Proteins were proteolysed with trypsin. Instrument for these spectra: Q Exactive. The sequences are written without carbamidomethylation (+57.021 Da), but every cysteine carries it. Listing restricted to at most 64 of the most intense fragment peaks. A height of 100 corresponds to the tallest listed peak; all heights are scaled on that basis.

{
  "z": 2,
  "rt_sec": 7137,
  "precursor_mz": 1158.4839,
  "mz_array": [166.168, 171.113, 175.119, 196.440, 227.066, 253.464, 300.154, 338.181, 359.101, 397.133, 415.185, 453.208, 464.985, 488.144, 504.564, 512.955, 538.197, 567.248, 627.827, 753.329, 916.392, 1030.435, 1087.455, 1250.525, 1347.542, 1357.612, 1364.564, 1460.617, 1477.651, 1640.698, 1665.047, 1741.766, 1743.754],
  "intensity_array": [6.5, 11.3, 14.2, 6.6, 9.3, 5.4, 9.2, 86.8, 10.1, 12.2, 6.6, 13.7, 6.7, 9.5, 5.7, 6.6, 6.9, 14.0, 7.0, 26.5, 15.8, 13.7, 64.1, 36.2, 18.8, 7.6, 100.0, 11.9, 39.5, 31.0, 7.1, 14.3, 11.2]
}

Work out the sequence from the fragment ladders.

The precursor's neutral mass is 2314.953 Da, given m/z 1158.4839 and charge 2+.

Series: y; read from: C-terminus; start: water plus a proton (19.018):
y1 175.119: +156.101 = R
y2 338.181: +163.062 = Y
y3 453.208: +115.027 = D
y4 567.248: +114.040 = N
y5 753.329: +186.081 = W
y6 916.392: +163.063 = Y
y7 1030.435: +114.043 = N
y8 1087.455: +57.020 = G
y9 1250.525: +163.070 = Y
y10 1364.564: +114.039 = N
y11 1477.651: +113.087 = L/I
y12 1640.698: +163.047 = Y
MH+ minus the last y ion: 675.26 = residues not identified by this step

The b series goes from the N-terminus, and its starting value is a proton (1.007):
b2 171.113: +170.106 = perhaps A + V, or G + L/I (order unknown)
b3 300.154: +129.041 = E
b4 415.185: +115.031 = D

b 415.185 plus y 1640.698 differs from the neutral mass plus two protons by 261.08 = perhaps C(+57.02) + T, or M(+15.99) + N (order unknown)

Sequence with mass gaps: [gap 170.106]ED[gap 261.08]YLNYGNYWNDYR. L = Leu or Ile.

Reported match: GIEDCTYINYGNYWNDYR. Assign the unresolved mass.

The gap of 170.106 is GI, calculated 170.106.
The gap of 261.08 is C(cam)T, calculated 261.078.
The peptide's calculated mass is 2314.959 Da.

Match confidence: confident, 99%
Interpreted peaks: 171.11 b2; 175.12 y1; 300.15 b3; 338.18 y2; 415.19 b4; 453.21 y3; 567.25 y4; 753.33 y5; 916.39 y6; 1030.44 y7; 1087.46 y8; 1250.53 y9; 1347.54 y10-17; 1364.56 y10; 1460.62 y11-17; 1477.65 y11; 1640.70 y12; 1741.77 y13